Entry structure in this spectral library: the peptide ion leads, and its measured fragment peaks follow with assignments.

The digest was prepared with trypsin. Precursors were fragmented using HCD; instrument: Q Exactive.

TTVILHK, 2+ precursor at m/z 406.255
61.01(2%)
69.07(8%)
70.07(24%)
72.08(51%) imm. V
74.06(63%) a1+
84.05(25%)
84.08(36%) imm. K-NH3
86.10(100%) imm. L/I
88.04(3%)
101.07(6%)
101.11(3%) imm. K
102.06(17%)
104.05(13%)
110.07(62%) imm. H
112.08(12%)
113.07(3%)
120.08(18%)
129.10(44%) y1-H2O+
130.09(77%) y1-NH3+
136.08(3%)
138.07(3%)
141.07(4%)
147.11(18%) y1+
155.08(3%)
155.12(3%)
156.08(12%)
157.10(33%)
157.13(3%)
159.08(10%)
169.13(3%)
173.09(6%)
173.13(17%) int TV-CO
175.11(64%) a2+
175.12(10%)
183.11(3%) int TV-H2O
185.09(27%) b2-H2O+
185.16(7%) int VI-CO
187.14(3%)
197.13(3%)
199.11(2%)
201.12(9%) int TV
203.10(34%) b2+
212.14(5%)
213.16(6%) int VI
223.16(4%) int LH-CO
227.10(2%)
234.12(3%)
240.13(5%)
251.15(16%) int LH
266.16(22%) y2-H2O+
269.16(3%)
284.16(6%) b3-H2O+
284.17(29%) y2+
303.21(3%)
305.21(2%) y5++
355.73(3%) y6++
364.23(6%) int ILH
366.23(2%)
375.24(6%)
397.26(11%) y3+
435.31(3%)
463.30(3%) int VILH
510.34(9%) y4+
609.41(8%) y5+
Confidence: firm, 99%

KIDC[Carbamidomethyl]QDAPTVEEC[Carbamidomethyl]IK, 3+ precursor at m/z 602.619
127.34(2%)
129.10(100%) y1-H2O+
129.75(3%)
130.09(11%) y1-NH3+
133.04(28%) imm. C(cam)
133.06(17%)
147.11(29%) y1+
155.08(3%)
155.12(9%)
158.77(4%)
159.08(5%)
169.10(5%)
171.11(30%)
171.15(5%)
173.09(6%)
173.13(5%)
175.12(5%)
181.10(10%)
183.11(11%)
187.65(3%)
198.09(4%)
199.07(5%)
199.11(9%)
201.12(11%)
220.95(4%)
224.18(5%) b2-H2O+
227.07(4%)
229.12(4%)
242.19(16%) b2+
246.13(6%)
248.07(4%)
260.20(7%) y2+
264.44(5%)
275.21(4%)
276.07(10%)
289.10(5%)
290.08(6%)
357.21(18%) b3+
358.16(5%) int VEE
387.10(4%)
401.11(8%) int EEC[Carbamidomethyl]-H2O
404.12(10%) int DC[Carbamidomethyl]Q
419.12(11%) int EEC[Carbamidomethyl]
420.23(22%) y3+
427.22(6%) int PTVE
502.13(7%)
519.15(7%) int DC[Carbamidomethyl]QD
534.27(10%)
537.77(5%)
545.17(6%)
549.27(22%) y4+
573.29(7%)
678.31(21%) y5+
744.89(5%)
760.33(29%) b6+
777.38(11%) y6+
831.37(10%) b7+
833.37(6%)
878.43(18%) y7+
888.42(8%)
957.46(6%) y8-H2O+
975.48(20%) y8+
979.89(6%)
Confidence: firm, 99%